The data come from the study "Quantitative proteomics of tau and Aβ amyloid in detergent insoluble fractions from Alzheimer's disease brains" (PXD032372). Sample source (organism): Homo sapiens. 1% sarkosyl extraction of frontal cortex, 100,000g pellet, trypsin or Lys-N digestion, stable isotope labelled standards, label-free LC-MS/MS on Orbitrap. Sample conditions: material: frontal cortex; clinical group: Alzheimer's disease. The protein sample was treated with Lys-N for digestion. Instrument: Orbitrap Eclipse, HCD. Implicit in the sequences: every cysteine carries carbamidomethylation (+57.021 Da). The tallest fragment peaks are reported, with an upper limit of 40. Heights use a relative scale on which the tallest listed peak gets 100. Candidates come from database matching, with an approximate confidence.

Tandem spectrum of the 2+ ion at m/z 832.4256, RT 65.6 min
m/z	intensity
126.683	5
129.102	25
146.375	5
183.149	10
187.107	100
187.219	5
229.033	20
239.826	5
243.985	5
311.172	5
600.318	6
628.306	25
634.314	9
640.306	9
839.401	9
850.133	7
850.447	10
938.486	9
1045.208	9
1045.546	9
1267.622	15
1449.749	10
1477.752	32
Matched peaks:
187.107	y2
628.306	b5
839.401	b7
938.486	b8
1267.622	b11
634.314	b11(2+)
1477.752	b13
600.318	a5
1449.749	a13
311.172	int. PNV
640.306	int. PNVQNS
Interpretation: KECPIPNVQNSPIPA (probable)
Calculated mass: 1662.8399 Da; Precursor mass error: -2.0 ppm; Cleavages seen: 5 of 14; Protein: AP2-associated protein kinase 1 (AAK1, Q2M2I8); Location: 317-331; Protein's organism: Homo sapiens; Neutral mass: 1662.837 Da; Order not fixed by the main ion series: K1-I5, P6-N7, Q9-S11, P12-I13, P14-A15